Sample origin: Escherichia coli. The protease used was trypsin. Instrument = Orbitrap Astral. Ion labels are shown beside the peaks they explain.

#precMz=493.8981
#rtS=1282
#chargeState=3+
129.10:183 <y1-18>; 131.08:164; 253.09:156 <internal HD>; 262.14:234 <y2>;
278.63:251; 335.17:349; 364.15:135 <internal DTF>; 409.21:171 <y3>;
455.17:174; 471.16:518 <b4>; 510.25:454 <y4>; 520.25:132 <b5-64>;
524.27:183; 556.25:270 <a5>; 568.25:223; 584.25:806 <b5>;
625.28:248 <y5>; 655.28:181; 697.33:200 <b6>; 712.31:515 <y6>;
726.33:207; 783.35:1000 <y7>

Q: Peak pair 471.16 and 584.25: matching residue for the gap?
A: The gap comes to 113.09. The residue that fits is leucine or isoleucine (L/I), residue mass 113.08.

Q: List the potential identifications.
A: AM(+15.99)HDIIASDTFDK, 98%

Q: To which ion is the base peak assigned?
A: At m/z 783.35 the ion is y7, which denotes the last 7 residues (ASDTFDK), charge 1+.